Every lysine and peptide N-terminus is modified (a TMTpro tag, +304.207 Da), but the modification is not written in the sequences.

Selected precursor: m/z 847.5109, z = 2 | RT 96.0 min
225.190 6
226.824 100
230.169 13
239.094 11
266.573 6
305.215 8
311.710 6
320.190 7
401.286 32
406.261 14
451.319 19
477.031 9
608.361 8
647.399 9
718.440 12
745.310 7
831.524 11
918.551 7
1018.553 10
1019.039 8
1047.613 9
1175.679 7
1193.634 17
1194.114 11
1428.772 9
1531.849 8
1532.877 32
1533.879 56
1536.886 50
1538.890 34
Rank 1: TLQALSFLDLLR
ID confidence: near certain, 99%
Formula: C72[13C]7H133N17[15N]2O21; Calculated monoisotopic mass: 1693.0099 Da; Explained intensity: 21%; Bond coverage: 7 of 11; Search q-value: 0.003; Protein's organism: Bdellovibrio bacteriovorus; Measured neutral mass: 1693.007 Da
Fragment ions:
225.190 6 ?
226.824 100 ?
230.169 13 ?
239.094 11 ?
266.573 6 ?
305.215 8 tag ion
311.710 6 ?
320.190 7 ?
401.286 32 y3
406.261 14 b1
451.319 19 ?
477.031 9 ?
608.361 8 ?
647.399 9 b3
718.440 12 b4
745.310 7 ?
831.524 11 b5
918.551 7 b6
1018.553 10 ?
1019.039 8 ?
1047.613 9 y9
1175.679 7 y10
1193.634 17 ?
1194.114 11 ?
1428.772 9 ?
1531.849 8 ?
1532.877 32 ?
1533.879 56 ?
1536.886 50 ?
1538.890 34 ?

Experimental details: Sample from Bdellovibrio bacteriovorus HD100. Digestion enzyme: trypsin. Mass spectrometer used: Orbitrap Fusion Lumos.